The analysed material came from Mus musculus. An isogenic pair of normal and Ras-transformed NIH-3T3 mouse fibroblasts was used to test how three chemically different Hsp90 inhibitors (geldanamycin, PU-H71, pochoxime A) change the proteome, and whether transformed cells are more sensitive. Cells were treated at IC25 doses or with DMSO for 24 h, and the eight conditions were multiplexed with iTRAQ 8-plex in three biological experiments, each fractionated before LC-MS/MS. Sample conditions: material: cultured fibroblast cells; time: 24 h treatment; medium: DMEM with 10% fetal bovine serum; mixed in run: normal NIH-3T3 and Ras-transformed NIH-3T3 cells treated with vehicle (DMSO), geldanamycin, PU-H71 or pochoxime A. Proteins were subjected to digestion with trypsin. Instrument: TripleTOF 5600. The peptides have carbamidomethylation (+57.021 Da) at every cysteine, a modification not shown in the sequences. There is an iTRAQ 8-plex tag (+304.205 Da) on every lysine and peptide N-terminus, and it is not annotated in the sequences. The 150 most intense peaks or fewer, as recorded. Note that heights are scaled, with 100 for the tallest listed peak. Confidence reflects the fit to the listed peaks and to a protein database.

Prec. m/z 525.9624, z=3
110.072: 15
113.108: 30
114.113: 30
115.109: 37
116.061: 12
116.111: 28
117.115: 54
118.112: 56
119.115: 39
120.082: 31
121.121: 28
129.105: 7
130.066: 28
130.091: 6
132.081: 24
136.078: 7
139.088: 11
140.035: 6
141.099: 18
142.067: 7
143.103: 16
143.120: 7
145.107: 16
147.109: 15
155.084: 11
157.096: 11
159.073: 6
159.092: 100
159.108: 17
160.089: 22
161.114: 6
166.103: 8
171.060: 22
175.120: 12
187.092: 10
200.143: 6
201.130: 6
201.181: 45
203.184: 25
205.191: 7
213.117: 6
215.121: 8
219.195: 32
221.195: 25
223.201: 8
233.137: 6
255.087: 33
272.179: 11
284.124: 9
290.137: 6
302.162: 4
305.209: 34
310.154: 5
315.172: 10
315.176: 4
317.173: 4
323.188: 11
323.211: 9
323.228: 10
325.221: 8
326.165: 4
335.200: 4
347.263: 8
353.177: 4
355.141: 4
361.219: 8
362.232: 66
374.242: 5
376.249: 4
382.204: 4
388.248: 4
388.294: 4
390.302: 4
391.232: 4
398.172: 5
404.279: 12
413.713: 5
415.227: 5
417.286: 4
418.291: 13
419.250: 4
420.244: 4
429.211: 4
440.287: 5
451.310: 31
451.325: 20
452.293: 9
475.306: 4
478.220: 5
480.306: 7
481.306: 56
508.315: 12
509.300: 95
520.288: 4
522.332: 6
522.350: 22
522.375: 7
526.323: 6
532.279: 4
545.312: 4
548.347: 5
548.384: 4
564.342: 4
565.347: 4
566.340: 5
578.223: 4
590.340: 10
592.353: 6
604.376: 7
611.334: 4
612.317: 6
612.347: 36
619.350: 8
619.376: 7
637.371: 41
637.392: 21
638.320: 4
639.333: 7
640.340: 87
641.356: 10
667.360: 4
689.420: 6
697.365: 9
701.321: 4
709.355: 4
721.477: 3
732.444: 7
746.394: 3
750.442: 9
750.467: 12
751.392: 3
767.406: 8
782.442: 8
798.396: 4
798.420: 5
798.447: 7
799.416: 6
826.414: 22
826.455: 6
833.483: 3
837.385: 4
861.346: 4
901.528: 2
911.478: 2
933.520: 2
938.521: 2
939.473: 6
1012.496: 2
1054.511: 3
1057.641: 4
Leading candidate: GFMWLDAK
Posterior probability: 0.99
Also possible: none found
Modifications: only the fixed ones
Chemical formula: C60[13C]14H114N16[15N]2O17S
Calculated monoisotopic mass: 1574.8740 Da
Explained intensity: 45%
Bond coverage: 7 of 7
Protein match: Sodium/hydrogen exchanger 8 (Slc9a8, Q8R4D1)
Location: 521-528
Residues the ladder does not order: none
Ions assigned: 451.325: y1+ +K, 522.350: y2+ +A, 637.392: y3+ +D, 750.467: y4+ +L, 362.232: b1+ +G, 509.300: b2+ +F, 640.340: b3+ +M, 826.414: b4+ +W, 1054.511: b6+ +LD, 619.376: y3-H2O+, 732.444: y4-H2O+, 481.306: a2+, 612.347: a3+, 798.420: a4+, 520.288: parent-NH3+++, 159.092: imm W, 305.209: whole tag, 113.108: reporter, 114.113: reporter, 115.109: reporter, 116.111: reporter, 117.115: reporter, 118.112: reporter, 119.115: reporter, 121.121: reporter